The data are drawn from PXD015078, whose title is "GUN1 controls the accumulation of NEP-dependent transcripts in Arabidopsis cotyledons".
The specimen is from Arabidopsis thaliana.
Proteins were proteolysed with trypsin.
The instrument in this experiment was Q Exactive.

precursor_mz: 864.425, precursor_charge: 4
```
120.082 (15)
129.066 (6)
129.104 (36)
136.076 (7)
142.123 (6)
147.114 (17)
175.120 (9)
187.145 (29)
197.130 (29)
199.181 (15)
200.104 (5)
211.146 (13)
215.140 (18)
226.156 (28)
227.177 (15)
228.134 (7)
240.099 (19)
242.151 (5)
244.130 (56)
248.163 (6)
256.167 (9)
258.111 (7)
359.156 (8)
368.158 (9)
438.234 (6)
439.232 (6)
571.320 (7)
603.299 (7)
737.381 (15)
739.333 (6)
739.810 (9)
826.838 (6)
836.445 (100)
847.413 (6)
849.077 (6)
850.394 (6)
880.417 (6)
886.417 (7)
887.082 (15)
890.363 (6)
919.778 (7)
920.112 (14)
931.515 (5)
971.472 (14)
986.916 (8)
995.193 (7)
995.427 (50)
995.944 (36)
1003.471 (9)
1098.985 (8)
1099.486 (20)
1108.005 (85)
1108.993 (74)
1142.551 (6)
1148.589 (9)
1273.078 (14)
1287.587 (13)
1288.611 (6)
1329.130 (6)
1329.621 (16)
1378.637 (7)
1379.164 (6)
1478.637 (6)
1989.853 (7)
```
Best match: ITEQAGVVLTLDPKPIEGDWN[Ammonia-loss]GAGC[Carbamidomethyl]HTNYSTK, unlikely; alternatively ITEQAGVVLTLDPKPIEGDWNGAGC[Carbamidomethyl]HTN[Ammonia-loss]YSTK, unlikely
Precursor neutral mass: 3453.671 Da
Fragment matches (top candidate): {"y20++": 1108.005, "y18++": 995.427, "y1-H2O+": 129.104, "b2-H2O+": 197.130, "a2+": 187.145, "y20-NH3++": 1099.486, "b2+": 215.140, "y1+": 147.114, "y24++ isotope": 1329.621, "y27+++": 971.472, "y13++": 739.810, "int. GVV": 256.167, "int. TEQ": 359.156, "y20-H2O++": 1098.985, "y18-NH3++": 986.916, "y24+++": 886.417, "y18+": 1989.853, "imm Y": 136.076, "int. AGV": 228.134, "y25++": 1378.637, "y24++": 1329.130, "int. DPKP": 438.234, "y2+": 248.163, "y16++": 890.363, "y7+": 850.394, "y13+": 1478.637, "b18++": 931.515}